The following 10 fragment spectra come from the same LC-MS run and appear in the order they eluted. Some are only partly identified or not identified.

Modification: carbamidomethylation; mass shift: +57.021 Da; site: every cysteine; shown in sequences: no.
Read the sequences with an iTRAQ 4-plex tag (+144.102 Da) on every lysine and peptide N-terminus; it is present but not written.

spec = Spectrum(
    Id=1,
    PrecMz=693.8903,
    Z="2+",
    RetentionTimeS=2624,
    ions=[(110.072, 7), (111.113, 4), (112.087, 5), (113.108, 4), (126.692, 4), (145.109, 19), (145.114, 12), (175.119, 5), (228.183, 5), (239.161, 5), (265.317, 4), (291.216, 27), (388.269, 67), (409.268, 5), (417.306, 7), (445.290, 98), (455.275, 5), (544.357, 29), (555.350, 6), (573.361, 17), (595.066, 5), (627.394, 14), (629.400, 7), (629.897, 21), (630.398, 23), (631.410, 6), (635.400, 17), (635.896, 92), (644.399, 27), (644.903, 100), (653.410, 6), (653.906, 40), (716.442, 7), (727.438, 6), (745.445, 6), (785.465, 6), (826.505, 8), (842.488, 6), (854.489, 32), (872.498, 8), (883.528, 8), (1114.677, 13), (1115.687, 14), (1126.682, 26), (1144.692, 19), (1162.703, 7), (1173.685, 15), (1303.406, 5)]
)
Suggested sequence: KSS[+79.9663]ATVGPK [0.75] or KSSAT[+79.9663]VGPK [0.20]
The site of the modification is ambiguous.
Species: Mus musculus
Neutral mass: 1385.766 Da
Peak annotations, assuming the first:
m/z 291.216: y1
m/z 388.269: y2
m/z 445.290: y3
m/z 544.357: y4
m/z 716.442: y6
m/z 417.306: b1
m/z 627.394: y5-H2O
m/z 785.465: y7-H3PO4
m/z 872.498: y8-H3PO4
m/z 573.361: b3-H3PO4
m/z 644.399: b4-H3PO4
m/z 745.445: b5-H3PO4
m/z 644.903: p-H3PO4(2+)
m/z 145.109: intact tag

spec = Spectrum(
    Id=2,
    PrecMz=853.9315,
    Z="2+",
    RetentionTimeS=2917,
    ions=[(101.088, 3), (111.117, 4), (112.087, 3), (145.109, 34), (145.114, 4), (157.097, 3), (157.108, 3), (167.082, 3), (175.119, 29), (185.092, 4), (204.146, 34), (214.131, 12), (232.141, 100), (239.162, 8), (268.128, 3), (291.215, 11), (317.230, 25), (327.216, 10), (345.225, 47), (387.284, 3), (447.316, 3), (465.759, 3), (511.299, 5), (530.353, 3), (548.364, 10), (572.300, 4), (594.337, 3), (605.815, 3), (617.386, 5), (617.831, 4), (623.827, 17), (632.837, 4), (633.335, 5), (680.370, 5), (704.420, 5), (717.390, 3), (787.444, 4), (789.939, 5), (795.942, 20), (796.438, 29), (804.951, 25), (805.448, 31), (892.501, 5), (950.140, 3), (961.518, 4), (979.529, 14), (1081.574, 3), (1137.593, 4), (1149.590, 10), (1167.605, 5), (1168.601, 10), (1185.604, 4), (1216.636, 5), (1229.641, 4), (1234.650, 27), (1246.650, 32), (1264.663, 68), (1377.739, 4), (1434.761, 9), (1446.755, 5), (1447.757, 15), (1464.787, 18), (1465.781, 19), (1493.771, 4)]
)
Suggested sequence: SLPSTSSTSS[+79.9663]TKR [0.75] or SLPSTSSTSST[+79.9663]KR [0.15] or SLPSTSSTS[+79.9663]STKR [0.05]
The site of the modification is ambiguous.
Species: Mus musculus
Neutral mass: 1705.848 Da
Peak annotations, assuming the first:
m/z 175.119: y1
m/z 447.316: y2
m/z 548.364: y3
m/z 232.141: b1
m/z 345.225: b2
m/z 717.390: b6
m/z 157.108: y1-H2O
m/z 530.353: y3-H2O
m/z 617.386: y4-H3PO4
m/z 704.420: y5-H3PO4
m/z 892.501: y7-H3PO4
m/z 979.529: y8-H3PO4
m/z 1167.605: y10-H3PO4
m/z 1264.663: y11-H3PO4
m/z 632.837: y11-H3PO4(2+)
m/z 1377.739: y12-H3PO4
m/z 327.216: b2-H2O
m/z 511.299: b4-H2O
m/z 1434.761: b12-H3PO4
m/z 204.146: a1
m/z 317.230: a2
m/z 804.951: p-H3PO4(2+)
m/z 157.097: int(PS-CO)
m/z 167.082: int(PS-H2O)
m/z 185.092: int(PS)
m/z 112.087: imm. R-NH3
m/z 145.109: intact tag
m/z 633.335: y11-H3PO4(2+) 13C
m/z 805.448: p-H3PO4(2+) 13C

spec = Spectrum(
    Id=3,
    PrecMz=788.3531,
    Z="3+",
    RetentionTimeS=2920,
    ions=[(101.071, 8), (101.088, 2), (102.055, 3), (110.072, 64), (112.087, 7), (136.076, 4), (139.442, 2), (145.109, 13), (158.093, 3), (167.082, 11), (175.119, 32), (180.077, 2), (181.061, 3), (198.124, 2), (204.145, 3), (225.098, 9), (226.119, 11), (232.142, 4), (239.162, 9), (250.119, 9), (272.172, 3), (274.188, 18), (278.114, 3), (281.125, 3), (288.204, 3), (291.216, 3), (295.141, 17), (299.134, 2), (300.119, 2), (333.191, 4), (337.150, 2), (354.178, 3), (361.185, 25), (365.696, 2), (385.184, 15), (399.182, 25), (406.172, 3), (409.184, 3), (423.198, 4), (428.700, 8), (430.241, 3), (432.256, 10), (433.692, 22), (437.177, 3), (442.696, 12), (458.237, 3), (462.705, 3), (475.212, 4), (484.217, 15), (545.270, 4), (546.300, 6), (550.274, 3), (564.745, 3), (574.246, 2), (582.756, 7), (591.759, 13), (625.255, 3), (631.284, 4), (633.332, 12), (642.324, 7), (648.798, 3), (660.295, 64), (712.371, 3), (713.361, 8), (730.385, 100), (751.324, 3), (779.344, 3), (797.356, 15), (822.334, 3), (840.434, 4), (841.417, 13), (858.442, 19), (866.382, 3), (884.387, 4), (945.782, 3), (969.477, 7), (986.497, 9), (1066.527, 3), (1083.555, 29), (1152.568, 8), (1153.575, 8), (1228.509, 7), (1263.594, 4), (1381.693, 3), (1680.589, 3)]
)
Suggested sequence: SEPSDHSTQS[+79.9663]PQQPSNGSLR [0.70] or SEPSDHST[+79.9663]QSPQQPSNGSLR [0.25]
The site of the modification is ambiguous.
Species: Mus musculus
Neutral mass: 2362.037 Da
Peak annotations, assuming the first:
m/z 175.119: y1
m/z 288.204: y2
m/z 432.256: y4
m/z 546.300: y5
m/z 633.332: y6
m/z 730.385: y7
m/z 365.696: y7(2+)
m/z 858.442: y8
m/z 986.497: y9
m/z 1083.555: y10
m/z 232.142: b1
m/z 361.185: b2
m/z 458.237: b3
m/z 545.270: b4
m/z 660.295: b5
m/z 797.356: b6
m/z 399.182: b6(2+)
m/z 884.387: b7
m/z 442.696: b7(2+)
m/z 158.093: y1-NH3
m/z 712.371: y7-H2O
m/z 713.361: y7-NH3
m/z 840.434: y8-H2O
m/z 841.417: y8-NH3
m/z 969.477: y9-NH3
m/z 1066.527: y10-NH3
m/z 1152.568: y11-H3PO4
m/z 1381.693: y13-H3PO4
m/z 779.344: b6-H2O
m/z 866.382: b7-H2O
m/z 433.692: b7-H2O(2+)
m/z 484.217: b8-H2O(2+)
m/z 591.759: b10-H3PO4(2+)
m/z 204.145: a1
m/z 333.191: a2
m/z 430.241: a3
m/z 198.124: int(PQ-CO)
m/z 225.098: int(HS)
m/z 226.119: int(PQ)
m/z 281.125: int(PSN-H2O)
m/z 299.134: int(PSN)
m/z 300.119: int(PSD)
m/z 354.178: int(PQQ)
m/z 437.177: int(PSDH)
m/z 625.255: int(PSDHST)
m/z 101.071: imm. Q
m/z 102.055: imm. E
m/z 110.072: imm. H
m/z 112.087: imm. R-NH3
m/z 145.109: intact tag
m/z 1153.575: y11-H3PO4 13C

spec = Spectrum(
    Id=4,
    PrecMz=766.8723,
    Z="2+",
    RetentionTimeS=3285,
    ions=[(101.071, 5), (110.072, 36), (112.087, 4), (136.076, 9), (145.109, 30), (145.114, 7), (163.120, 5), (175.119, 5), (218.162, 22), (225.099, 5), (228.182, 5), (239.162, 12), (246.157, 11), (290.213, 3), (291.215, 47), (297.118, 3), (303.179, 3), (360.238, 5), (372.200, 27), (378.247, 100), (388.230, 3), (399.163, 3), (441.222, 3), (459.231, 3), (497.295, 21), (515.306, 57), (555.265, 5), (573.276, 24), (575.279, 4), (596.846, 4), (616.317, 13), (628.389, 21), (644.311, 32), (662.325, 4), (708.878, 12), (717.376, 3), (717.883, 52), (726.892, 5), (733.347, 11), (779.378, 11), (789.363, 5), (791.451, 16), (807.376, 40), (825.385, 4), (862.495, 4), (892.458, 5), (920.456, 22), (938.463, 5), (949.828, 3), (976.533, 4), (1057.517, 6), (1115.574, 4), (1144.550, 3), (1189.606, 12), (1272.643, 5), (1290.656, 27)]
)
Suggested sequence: TGS[+79.9663]SNAYLHSK [0.80] or TGSS[+79.9663]NAYLHSK [0.15]
The site of the modification is ambiguous.
Species: Mus musculus
Neutral mass: 1531.730 Da
Peak annotations, assuming the first:
m/z 291.215: y1
m/z 378.247: y2
m/z 515.306: y3
m/z 628.389: y4
m/z 791.451: y5
m/z 862.495: y6
m/z 976.533: y7
m/z 246.157: b1
m/z 303.179: b2
m/z 360.238: y2-H2O
m/z 497.295: y3-H2O
m/z 1189.606: y10-H3PO4
m/z 372.200: b3-H3PO4
m/z 459.231: b4-H3PO4
m/z 573.276: b5-H3PO4
m/z 644.311: b6-H3PO4
m/z 807.376: b7-H3PO4
m/z 920.456: b8-H3PO4
m/z 1057.517: b9-H3PO4
m/z 1144.550: b10-H3PO4
m/z 218.162: a1
m/z 717.883: p-H3PO4(2+)
m/z 225.099: int(HS)
m/z 110.072: imm. H
m/z 136.076: imm. Y
m/z 145.109: intact tag

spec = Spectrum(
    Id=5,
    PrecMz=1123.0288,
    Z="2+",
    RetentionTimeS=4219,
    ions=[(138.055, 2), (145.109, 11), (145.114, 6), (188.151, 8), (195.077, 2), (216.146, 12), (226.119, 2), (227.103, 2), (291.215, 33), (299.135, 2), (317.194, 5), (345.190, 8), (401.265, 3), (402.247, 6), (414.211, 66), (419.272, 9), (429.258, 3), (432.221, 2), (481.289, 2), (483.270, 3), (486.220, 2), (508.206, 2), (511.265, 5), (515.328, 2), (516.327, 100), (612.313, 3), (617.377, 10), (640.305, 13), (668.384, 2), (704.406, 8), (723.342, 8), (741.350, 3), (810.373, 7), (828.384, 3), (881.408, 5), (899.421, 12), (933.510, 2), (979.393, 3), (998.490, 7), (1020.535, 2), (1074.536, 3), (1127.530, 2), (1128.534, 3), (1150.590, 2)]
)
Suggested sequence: AES[+79.9663]PETSAVESTQSTPQK [0.98]
Mods: phosphorylation on S3
Intensity explained: 86%
Species: Mus musculus
Neutral mass: 2244.043 Da
Peak annotations:
m/z 291.215: y1
m/z 419.272: y2
m/z 516.327: y3
m/z 617.377: y4
m/z 704.406: y5
m/z 933.510: y7
m/z 1020.535: y8
m/z 216.146: b1
m/z 345.190: b2
m/z 401.265: y2-H2O
m/z 402.247: y2-NH3
m/z 414.211: b3-H3PO4
m/z 511.265: b4-H3PO4
m/z 640.305: b5-H3PO4
m/z 741.350: b6-H3PO4
m/z 828.384: b7-H3PO4
m/z 899.421: b8-H3PO4
m/z 979.393: b8-H2O
m/z 998.490: b9-H3PO4
m/z 1127.530: b10-H3PO4
m/z 188.151: a1
m/z 317.194: a2
m/z 226.119: int(PQ)
m/z 227.103: int(PE)
m/z 486.220: int(PETSA)
m/z 145.109: intact tag
m/z 1128.534: b10-H3PO4 13C

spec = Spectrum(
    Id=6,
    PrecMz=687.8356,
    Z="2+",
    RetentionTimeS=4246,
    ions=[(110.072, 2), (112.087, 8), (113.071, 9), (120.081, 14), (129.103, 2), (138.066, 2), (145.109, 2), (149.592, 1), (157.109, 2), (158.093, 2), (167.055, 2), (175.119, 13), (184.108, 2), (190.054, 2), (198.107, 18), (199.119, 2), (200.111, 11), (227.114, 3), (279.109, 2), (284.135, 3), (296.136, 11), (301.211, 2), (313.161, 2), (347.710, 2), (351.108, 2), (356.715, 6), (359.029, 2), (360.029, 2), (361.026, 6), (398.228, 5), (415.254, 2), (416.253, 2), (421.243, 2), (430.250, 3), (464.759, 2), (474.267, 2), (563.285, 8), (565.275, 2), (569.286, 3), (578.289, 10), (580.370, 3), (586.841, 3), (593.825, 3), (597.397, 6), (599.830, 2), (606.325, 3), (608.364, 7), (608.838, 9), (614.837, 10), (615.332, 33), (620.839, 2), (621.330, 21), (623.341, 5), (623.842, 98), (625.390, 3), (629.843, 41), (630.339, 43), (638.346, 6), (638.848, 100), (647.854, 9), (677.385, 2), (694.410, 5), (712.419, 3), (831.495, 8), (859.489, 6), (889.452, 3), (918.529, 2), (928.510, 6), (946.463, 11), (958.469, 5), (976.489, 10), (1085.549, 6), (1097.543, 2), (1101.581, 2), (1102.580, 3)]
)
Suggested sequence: RGGPISFS[+79.9663]SSR [0.80] or RGGPISFSSS[+79.9663]R [0.10]
The site of the modification is ambiguous.
Species: Mus musculus
Neutral mass: 1373.657 Da
Peak annotations, assuming the first:
m/z 175.119: y1
m/z 301.211: b1
m/z 415.254: b3
m/z 625.390: b5
m/z 712.419: b6
m/z 356.715: b6(2+)
m/z 859.489: b7
m/z 430.250: b7(2+)
m/z 157.109: y1-H2O
m/z 158.093: y1-NH3
m/z 565.275: y5-H3PO4
m/z 976.489: y10-H3PO4
m/z 398.228: b3-NH3
m/z 608.364: b5-NH3
m/z 694.410: b6-H2O
m/z 347.710: b6-H2O(2+)
m/z 421.243: b7-H2O(2+)
m/z 928.510: b8-H3PO4
m/z 464.759: b8-H3PO4(2+)
m/z 1102.580: b10-H3PO4
m/z 597.397: a5
m/z 831.495: a7
m/z 638.848: p-H3PO4(2+)
m/z 112.087: imm. R-NH3
m/z 120.081: imm. F
m/z 145.109: intact tag

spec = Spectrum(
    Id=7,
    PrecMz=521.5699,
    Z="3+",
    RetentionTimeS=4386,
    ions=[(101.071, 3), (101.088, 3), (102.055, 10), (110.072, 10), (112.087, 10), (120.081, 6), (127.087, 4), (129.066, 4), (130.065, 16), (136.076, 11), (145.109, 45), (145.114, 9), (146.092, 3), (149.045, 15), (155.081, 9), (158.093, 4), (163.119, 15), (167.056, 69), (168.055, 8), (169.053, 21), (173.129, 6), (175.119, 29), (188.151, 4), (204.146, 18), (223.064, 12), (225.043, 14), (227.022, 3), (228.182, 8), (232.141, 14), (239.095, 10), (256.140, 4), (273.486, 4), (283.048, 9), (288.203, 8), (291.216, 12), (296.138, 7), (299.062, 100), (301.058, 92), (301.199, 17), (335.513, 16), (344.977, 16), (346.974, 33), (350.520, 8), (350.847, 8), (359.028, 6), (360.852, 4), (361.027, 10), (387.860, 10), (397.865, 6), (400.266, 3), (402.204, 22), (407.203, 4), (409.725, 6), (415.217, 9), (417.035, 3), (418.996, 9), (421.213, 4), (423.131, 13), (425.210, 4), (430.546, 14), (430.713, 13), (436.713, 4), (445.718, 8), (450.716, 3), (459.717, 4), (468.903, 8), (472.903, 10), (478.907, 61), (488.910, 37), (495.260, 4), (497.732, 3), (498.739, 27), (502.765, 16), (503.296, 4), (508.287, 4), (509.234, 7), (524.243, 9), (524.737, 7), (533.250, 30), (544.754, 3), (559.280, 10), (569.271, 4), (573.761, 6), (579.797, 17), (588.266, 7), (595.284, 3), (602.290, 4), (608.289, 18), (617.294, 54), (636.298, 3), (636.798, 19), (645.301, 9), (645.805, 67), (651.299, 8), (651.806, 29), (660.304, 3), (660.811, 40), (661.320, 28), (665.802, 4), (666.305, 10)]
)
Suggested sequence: SPAS[+79.9663]VDRQRS[+79.9663]R [0.90]
Mods: phosphorylation on S4 and phosphorylation on S10
Intensity explained: 26%
Species: Mus musculus
Neutral mass: 1561.688 Da
Peak annotations:
m/z 175.119: y1
m/z 498.739: y7(2+)
m/z 232.141: b1
m/z 666.305: b5
m/z 533.250: b8(2+)
m/z 158.093: y1-NH3
m/z 617.294: y10-H3PO4(2+)
m/z 524.243: b8-H2O(2+)
m/z 524.737: b8-NH3(2+)
m/z 602.290: b9-H2O(2+)
m/z 645.805: b10-H3PO4(2+)
m/z 204.146: a1
m/z 301.199: a2
m/z 488.910: p-H3PO4(3+)
m/z 101.071: imm. Q
m/z 112.087: imm. R-NH3
m/z 145.109: intact tag

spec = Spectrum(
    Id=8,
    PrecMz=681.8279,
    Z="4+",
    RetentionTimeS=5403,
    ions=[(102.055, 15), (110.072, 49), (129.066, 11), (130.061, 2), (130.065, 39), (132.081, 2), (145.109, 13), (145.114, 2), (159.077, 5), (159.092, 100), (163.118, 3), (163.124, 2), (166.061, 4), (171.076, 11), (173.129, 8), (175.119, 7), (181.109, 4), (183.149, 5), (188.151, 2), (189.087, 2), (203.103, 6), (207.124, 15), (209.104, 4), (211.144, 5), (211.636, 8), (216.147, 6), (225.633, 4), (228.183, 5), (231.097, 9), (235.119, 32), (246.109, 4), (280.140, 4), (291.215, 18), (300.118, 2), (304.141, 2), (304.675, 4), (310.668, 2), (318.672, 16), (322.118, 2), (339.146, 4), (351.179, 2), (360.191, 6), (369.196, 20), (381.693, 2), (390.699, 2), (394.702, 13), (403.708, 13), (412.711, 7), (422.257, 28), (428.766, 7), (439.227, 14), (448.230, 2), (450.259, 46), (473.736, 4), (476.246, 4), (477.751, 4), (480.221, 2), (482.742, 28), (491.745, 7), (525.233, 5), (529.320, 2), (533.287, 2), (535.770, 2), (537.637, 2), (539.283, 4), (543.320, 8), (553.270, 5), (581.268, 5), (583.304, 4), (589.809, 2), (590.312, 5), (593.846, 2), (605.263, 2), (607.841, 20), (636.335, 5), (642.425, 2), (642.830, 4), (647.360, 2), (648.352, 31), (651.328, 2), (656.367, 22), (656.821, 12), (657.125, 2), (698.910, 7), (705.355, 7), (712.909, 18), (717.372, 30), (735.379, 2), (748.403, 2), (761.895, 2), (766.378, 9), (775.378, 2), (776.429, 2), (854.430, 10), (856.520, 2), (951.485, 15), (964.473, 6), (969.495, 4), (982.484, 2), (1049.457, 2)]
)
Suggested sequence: APHWTSASLTEAAAHPHS[+79.9663]PEMK [0.99]
Mods: phosphorylation on S18
Intensity explained: 67%
Species: Mus musculus
Neutral mass: 2723.282 Da
Peak annotations:
m/z 291.215: y1
m/z 422.257: y2
m/z 648.352: y4
m/z 1049.457: y7
m/z 525.233: y7(2+)
m/z 216.147: b1
m/z 450.259: b3
m/z 225.633: b3(2+)
m/z 636.335: b4
m/z 318.672: b4(2+)
m/z 369.196: b5(2+)
m/z 412.711: b6(2+)
m/z 448.230: b7(2+)
m/z 982.484: b8
m/z 491.745: b8(2+)
m/z 533.287: y3-H2O
m/z 717.372: y5-H3PO4
m/z 854.430: y6-H3PO4
m/z 951.485: y7-H3PO4
m/z 476.246: y7-H3PO4(2+)
m/z 651.328: y11-H3PO4(2+)
m/z 766.378: y13-H3PO4(2+)
m/z 360.191: b5-H2O(2+)
m/z 403.708: b6-H2O(2+)
m/z 439.227: b7-H2O(2+)
m/z 964.473: b8-H2O
m/z 482.742: b8-H2O(2+)
m/z 539.283: b9-H2O(2+)
m/z 589.809: b10-H2O(2+)
m/z 188.151: a1
m/z 159.077: int(SA)
m/z 171.076: int(TS-H2O)
m/z 181.109: int(AH-CO)
m/z 189.087: int(TS)
m/z 203.103: int(TE-CO)
m/z 207.124: int(PH-CO)
m/z 209.104: int(AH)
m/z 231.097: int(TE)
m/z 235.119: int(PH)
m/z 246.109: int(SAS)
m/z 280.140: int(AAH)
m/z 351.179: int(AAAH)
m/z 102.055: imm. E
m/z 110.072: imm. H
m/z 159.092: imm. W
m/z 145.109: intact tag

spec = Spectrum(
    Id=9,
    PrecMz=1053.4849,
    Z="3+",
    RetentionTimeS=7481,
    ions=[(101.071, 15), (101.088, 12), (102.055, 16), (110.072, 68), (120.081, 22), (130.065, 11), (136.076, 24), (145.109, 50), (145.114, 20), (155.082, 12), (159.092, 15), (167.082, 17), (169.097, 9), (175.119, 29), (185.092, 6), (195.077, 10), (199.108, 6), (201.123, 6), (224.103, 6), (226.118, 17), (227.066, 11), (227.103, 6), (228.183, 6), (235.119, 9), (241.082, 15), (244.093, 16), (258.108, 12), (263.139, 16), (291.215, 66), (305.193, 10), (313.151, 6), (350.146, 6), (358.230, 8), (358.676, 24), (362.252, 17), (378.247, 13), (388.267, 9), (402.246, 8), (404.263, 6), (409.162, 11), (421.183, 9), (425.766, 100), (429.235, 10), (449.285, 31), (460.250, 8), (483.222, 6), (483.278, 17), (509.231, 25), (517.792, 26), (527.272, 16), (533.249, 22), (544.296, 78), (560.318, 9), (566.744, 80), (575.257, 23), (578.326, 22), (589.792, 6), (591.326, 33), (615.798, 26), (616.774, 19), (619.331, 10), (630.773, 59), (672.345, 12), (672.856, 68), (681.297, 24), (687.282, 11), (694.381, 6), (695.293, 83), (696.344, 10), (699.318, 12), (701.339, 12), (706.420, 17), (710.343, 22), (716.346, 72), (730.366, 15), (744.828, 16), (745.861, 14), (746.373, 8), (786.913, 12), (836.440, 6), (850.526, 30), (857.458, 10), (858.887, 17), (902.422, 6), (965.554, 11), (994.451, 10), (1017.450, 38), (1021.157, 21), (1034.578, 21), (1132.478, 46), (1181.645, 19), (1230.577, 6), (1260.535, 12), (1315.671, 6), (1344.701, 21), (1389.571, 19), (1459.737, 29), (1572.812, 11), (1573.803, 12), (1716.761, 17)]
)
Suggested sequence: GRADGDWDDQEVLDYFS[+79.9663]DKESAK [0.99]
Mods: phosphorylation on S17
Intensity explained: 67%
Species: Mus musculus
Neutral mass: 3157.433 Da
Peak annotations:
m/z 291.215: y1
m/z 362.252: y2
m/z 449.285: y3
m/z 578.326: y4
m/z 850.526: y5
m/z 425.766: y5(2+)
m/z 965.554: y6
m/z 483.278: y6(2+)
m/z 358.230: b2
m/z 544.296: b4
m/z 716.346: b6
m/z 358.676: b6(2+)
m/z 902.422: b7
m/z 1017.450: b8
m/z 509.231: b8(2+)
m/z 1132.478: b9
m/z 566.744: b9(2+)
m/z 1260.535: b10
m/z 630.773: b10(2+)
m/z 1389.571: b11
m/z 695.293: b11(2+)
m/z 744.828: b12(2+)
m/z 1716.761: b14
m/z 858.887: b14(2+)
m/z 560.318: y4-H2O
m/z 1034.578: y7-H3PO4
m/z 517.792: y7-H3PO4(2+)
m/z 1181.645: y8-H3PO4
m/z 591.326: y8-H3PO4(2+)
m/z 1344.701: y9-H3PO4
m/z 672.856: y9-H3PO4(2+)
m/z 1459.737: y10-H3PO4
m/z 730.366: y10-H3PO4(2+)
m/z 1572.812: y11-H3PO4
m/z 786.913: y11-H3PO4(2+)
m/z 836.440: y12-H3PO4(2+)
m/z 1230.577: y18-H3PO4(2+)
m/z 527.272: b4-NH3
m/z 699.318: b6-NH3
m/z 244.093: int(DQ)
m/z 258.108: int(QE)
m/z 402.246: int(KE)
m/z 101.071: imm. Q
m/z 102.055: imm. E
m/z 120.081: imm. F
m/z 136.076: imm. Y
m/z 159.092: imm. W
m/z 145.109: intact tag
m/z 1573.803: y11-H3PO4 13C

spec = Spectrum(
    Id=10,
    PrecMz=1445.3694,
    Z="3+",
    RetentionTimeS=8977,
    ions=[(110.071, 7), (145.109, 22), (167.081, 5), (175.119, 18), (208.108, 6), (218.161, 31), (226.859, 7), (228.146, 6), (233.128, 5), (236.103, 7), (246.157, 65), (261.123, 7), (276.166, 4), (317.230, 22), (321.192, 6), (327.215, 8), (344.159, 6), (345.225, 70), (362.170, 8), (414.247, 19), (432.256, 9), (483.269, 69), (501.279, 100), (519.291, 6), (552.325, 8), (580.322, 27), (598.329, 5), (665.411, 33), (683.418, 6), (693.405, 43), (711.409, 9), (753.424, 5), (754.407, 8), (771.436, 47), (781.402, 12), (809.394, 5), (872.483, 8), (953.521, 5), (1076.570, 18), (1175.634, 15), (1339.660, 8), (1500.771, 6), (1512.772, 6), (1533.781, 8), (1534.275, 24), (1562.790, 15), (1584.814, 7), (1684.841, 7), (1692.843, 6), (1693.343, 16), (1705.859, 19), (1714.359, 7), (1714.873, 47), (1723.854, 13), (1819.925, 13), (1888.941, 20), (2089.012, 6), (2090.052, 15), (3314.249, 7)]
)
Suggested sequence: TVSS[+79.9663]PIPYTPS[+79.9663]PSSSRPISPGLSYASHTVGFTPPTSLTR [0.25] or TVSS[+79.9663]PIPYTPSPSSSRPIS[+79.9663]PGLSYASHTVGFTPPTSLTR [0.20] or TVSS[+79.9663]PIPYTPSPSSSRPISPGLS[+79.9663]YASHTVGFTPPTSLTR [0.10] or TVSS[+79.9663]PIPYTPSPSSS[+79.9663]RPISPGLSYASHTVGFTPPTSLTR [0.10]
The site of the modification is ambiguous.
Neutral mass: 4333.086 Da
Peak annotations, assuming the first:
m/z 175.119: y1
m/z 276.166: y2
m/z 771.436: y7
m/z 872.483: y8
m/z 1076.570: y10
m/z 1175.634: y11
m/z 1500.771: y14
m/z 246.157: b1
m/z 345.225: b2
m/z 432.256: b3
m/z 809.394: b6
m/z 753.424: y7-H2O
m/z 754.407: y7-NH3
m/z 1533.781: y30-H3PO4(2+)
m/z 1714.359: y33-H3PO4(2+)
m/z 327.215: b2-H2O
m/z 414.247: b3-H2O
m/z 501.279: b4-H3PO4
m/z 598.329: b5-H3PO4
m/z 711.409: b6-H3PO4
m/z 218.161: a1
m/z 317.230: a2
m/z 781.402: a6
m/z 233.128: int(PY-CO)
m/z 261.123: int(PY)
m/z 344.159: int(PYT-H2O)
m/z 362.170: int(PYT)
m/z 110.071: imm. H
m/z 145.109: intact tag
m/z 1534.275: y30-H3PO4(2+) 13C

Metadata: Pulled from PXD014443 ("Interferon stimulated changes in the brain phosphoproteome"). Sample: Mus musculus. Conditions of this sample: material: primary astrocytes; extract: singly phosphorylated peptides; fraction: 2. Protein cleavage by trypsin. The measurements were made on Q Exactive.